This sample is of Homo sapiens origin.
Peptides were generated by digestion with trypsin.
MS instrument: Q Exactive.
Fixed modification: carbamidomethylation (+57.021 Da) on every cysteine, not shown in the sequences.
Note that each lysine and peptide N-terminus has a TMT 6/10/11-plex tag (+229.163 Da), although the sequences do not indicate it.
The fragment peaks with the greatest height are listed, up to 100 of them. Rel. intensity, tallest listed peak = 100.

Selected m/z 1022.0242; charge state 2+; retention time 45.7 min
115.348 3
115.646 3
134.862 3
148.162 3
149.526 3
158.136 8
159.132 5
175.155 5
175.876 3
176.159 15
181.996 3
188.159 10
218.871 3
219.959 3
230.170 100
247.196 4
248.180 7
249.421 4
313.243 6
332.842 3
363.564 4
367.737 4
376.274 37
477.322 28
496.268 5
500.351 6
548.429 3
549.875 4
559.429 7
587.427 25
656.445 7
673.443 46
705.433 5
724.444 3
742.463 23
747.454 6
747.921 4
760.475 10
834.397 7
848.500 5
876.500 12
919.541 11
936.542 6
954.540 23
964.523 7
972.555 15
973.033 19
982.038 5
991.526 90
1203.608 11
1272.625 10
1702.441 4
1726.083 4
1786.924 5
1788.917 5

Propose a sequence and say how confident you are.
KCEDPDS(+79.97)PVTK
Confidence in the match: secure, 99%
Next best: none close

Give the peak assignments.
376.27 → y1 +K
477.32 → y2 +T
673.44 → y4 +PV
587.43 → b1 +K
747.45 → b2 +C
876.50 → b3 +E
991.53 → b4 +D
1203.61 → b6 +PD
834.40 → b10^2
742.46 → y5-H3PO4
954.54 → y7-H3PO4
1272.63 → b7-H3PO4
559.43 → a1
848.50 → a3
973.03 → parent-H3PO4^2
230.17 → cleaved tag

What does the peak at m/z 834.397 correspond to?
m/z 834.397 = b10^2; the first 10 residues (KCEDPDSPVT), charge 2+.

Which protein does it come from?
tRNA-specific adenosine deaminase 1 (ADAT1, Q9BUB4), residues 185 to 195.